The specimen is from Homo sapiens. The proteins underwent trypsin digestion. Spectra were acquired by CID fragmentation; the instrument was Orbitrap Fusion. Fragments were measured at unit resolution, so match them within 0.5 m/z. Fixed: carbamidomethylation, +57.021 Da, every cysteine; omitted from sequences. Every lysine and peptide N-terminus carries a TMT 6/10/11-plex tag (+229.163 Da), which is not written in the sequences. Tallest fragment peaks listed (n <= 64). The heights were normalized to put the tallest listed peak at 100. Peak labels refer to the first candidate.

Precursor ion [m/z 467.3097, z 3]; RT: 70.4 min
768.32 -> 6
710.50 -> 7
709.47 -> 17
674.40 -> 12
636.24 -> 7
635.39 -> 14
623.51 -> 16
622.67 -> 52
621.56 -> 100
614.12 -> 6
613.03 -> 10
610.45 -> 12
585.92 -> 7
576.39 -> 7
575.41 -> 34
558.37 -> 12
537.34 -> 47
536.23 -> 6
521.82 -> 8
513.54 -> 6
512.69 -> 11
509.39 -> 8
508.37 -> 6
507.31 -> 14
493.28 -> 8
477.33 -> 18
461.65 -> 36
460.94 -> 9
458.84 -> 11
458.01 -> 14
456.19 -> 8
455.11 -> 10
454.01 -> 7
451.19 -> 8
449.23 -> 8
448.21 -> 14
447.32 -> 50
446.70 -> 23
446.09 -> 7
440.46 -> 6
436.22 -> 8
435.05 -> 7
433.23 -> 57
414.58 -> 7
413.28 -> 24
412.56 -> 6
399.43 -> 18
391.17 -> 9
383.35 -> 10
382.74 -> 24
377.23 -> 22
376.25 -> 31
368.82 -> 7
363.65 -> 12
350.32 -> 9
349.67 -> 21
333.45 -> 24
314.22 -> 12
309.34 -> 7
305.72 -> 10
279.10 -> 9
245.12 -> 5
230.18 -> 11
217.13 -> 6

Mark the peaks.
314.22 b3 2+; 363.65 b4 2+; 376.25 y1; 413.28 b5 2+; 447.32 y2; 448.21 y2 13C; 451.19 y6 2+; 461.65 precursor-H2O 3+; 477.33 b6 2+; 512.69 b7 2+; 558.37 y3-NH3; 575.41 y3; 576.39 y3 13C; 610.45 b3-NH3; 674.40 y4

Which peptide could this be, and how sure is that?
RLQVVQAK (very strong)

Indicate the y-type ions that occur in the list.
y1, y2, y3, y4 and y6.

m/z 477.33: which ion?
m/z 477.33, ion b6 2+, the first 6 residues (RLQVVQ), charge 2+.

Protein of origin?
KAT8 regulatory NSL complex subunit 1 (KANSL1, Q7Z3B3), residues 304 to 311.